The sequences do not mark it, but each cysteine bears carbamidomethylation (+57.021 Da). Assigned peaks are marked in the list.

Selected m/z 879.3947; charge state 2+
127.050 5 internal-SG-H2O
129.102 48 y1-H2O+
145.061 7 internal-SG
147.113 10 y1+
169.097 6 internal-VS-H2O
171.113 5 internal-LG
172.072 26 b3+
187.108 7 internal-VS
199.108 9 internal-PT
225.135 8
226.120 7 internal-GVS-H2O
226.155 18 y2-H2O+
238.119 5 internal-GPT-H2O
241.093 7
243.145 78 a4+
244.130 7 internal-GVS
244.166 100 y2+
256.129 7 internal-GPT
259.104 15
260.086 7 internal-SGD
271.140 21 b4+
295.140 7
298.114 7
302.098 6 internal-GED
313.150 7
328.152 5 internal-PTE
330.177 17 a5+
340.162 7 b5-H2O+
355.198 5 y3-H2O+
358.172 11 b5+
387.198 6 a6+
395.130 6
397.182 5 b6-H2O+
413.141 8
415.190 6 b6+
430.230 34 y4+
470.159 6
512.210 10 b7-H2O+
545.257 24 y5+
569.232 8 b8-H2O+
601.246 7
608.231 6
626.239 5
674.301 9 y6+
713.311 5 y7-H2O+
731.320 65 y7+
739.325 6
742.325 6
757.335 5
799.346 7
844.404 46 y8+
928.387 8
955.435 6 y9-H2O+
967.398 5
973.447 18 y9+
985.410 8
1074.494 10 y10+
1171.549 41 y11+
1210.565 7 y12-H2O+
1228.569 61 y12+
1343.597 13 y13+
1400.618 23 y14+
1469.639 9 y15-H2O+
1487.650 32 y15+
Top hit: GGGVSGDGPTELGEDGEPK
Confidence: high
Close rivals: none close
PTMs: none
Calculated monoisotopic mass: 1756.7752 Da
Explained intensity: 87%
Bonds covered: 15 of 18
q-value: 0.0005
Observed mass: 1756.775 Da

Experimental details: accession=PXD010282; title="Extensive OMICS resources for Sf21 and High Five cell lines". The study covers Spodoptera frugiperda and Trichoplusia ni. The sample: strain: Sf21; material: cells; extract: tryptic peptides, high pH reversed-phase prefractionated; method: MaxQuant Andromeda peak list, HCD FTMS. The enzyme used for digestion was trypsin. Fragment m/z values are singly charged equivalents where a charge could be assigned, and as recorded otherwise.